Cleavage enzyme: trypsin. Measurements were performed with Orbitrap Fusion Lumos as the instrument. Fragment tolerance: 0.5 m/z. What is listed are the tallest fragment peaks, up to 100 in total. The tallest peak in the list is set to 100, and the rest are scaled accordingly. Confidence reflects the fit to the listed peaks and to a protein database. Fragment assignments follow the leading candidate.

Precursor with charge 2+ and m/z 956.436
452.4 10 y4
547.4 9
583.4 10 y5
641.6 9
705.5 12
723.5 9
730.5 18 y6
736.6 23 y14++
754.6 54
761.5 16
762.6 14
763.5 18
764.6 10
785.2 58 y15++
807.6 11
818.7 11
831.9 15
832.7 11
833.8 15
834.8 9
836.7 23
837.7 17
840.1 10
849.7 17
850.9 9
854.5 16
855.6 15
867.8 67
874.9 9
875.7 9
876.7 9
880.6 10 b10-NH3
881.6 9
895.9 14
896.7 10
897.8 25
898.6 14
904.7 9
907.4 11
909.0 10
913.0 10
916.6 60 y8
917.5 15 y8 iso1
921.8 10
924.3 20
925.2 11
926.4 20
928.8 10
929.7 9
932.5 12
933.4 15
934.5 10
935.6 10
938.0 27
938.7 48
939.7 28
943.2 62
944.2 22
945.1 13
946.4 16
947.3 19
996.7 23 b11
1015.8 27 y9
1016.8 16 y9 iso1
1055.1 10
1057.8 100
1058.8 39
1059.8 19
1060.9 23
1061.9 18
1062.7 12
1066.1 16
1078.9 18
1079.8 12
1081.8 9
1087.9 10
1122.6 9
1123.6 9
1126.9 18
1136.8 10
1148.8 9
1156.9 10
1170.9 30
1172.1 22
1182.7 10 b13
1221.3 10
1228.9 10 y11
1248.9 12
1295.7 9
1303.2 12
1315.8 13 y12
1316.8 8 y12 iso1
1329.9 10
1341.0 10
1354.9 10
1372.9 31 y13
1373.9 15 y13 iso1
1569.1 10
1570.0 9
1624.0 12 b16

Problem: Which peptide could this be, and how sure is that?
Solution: DGGNPVGSNVVGEFMYGGR - high